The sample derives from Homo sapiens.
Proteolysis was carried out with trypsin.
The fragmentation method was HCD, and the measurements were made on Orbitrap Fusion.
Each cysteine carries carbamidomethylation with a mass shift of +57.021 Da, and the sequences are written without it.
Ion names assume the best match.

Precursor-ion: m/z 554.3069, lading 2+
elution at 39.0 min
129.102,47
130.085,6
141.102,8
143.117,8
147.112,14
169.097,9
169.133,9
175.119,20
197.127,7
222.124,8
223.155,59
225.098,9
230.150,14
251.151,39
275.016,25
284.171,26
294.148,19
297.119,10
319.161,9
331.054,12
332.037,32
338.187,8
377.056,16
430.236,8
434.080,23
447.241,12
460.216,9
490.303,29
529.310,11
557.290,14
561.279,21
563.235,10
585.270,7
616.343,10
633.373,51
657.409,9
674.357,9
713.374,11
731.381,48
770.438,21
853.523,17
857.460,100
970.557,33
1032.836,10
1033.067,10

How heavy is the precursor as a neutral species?
It comes to 1106.599 Da, via (m/z − 1.00728) × 2.

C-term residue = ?
R = arginine.

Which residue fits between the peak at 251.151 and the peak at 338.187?
Difference 87.036, in line with serine (S) (residue mass 87.032).

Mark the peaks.
m/z 175.119: y1+ +R
m/z 633.373: y5+
m/z 770.438: y6+ +H
m/z 857.460: y7+ +S
m/z 970.557: y8+ +L
m/z 251.151: b2+ +HL
m/z 338.187: b3+ +S
m/z 616.343: y5-NH3+
m/z 223.155: a2+

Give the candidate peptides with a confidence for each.
HLSHPVYVR, 99%

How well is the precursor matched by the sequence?
By calculation the m/z is 554.3065, which means an error of +0.7 ppm.

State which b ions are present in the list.
b2 and b3.